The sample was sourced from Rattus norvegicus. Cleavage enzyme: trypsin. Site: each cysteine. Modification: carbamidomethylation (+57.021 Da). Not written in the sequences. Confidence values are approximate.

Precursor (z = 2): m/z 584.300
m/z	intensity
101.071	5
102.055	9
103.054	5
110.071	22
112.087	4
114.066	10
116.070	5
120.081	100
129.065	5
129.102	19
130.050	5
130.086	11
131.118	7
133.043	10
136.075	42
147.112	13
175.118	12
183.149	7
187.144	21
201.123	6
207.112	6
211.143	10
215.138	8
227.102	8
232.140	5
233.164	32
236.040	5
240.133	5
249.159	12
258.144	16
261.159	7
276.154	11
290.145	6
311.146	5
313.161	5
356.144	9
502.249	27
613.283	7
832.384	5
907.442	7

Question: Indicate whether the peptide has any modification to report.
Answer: No, none to report.

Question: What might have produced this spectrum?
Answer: FLYLEPEEK (confident, 98%)

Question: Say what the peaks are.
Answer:
147.112 → y1
276.154 → y2
502.249 → y4
907.442 → y7
261.159 → b2
129.102 → y1-H2O
130.086 → y1-NH3
258.144 → y2-H2O
613.283 → y5-H2O
233.164 → a2
227.102 → internal EP
356.144 → internal EPE
102.055 → imm E
120.081 → imm F
136.075 → imm Y

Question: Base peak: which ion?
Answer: m/z: 120.081 | Ion: imm F | Description: the immonium ion of phenylalanine

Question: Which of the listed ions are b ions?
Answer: b2.